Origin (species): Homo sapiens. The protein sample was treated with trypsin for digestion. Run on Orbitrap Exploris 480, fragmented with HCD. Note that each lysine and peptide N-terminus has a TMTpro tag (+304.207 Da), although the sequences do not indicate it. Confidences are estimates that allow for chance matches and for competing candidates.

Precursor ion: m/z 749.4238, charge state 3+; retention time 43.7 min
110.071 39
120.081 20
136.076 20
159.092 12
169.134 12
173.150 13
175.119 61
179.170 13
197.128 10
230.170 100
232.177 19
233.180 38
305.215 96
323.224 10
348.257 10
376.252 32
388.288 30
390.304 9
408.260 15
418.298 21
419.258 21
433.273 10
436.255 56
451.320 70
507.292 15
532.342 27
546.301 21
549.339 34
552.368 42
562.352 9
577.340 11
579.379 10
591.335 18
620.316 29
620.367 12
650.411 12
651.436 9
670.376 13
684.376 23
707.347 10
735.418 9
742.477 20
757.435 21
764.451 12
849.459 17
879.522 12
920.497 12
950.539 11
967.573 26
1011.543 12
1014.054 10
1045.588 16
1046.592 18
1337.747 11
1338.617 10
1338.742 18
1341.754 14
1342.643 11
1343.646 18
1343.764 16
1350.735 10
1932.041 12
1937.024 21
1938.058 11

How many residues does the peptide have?
11 residues in total.

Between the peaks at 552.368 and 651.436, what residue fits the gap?
The spacing comes out at 99.068. That corresponds to valine (V), residue mass 99.068.

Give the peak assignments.
305.22 is cleaved tag, 451.32 is y_1, 552.37 is y_2, 376.25 is b_1, 620.32 is b_3, 684.38 is b_6^2, 591.34 is b_5^2, 159.09 is W immonium, 879.52 is y_5, 348.26 is a_1, 651.44 is y_3

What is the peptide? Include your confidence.
  AEDKEWMPVTK - almost certain

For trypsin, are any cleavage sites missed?
Count: 1. Location: after K4.

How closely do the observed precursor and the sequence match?
The m/z should be 749.4272 in theory, so the error is -4.6 ppm.

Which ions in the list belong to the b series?
b1, b3, b5 and b6.

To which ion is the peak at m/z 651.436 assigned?
The signal at m/z 651.436 corresponds to y_3, namely the last 3 residues (VTK), charge 1+.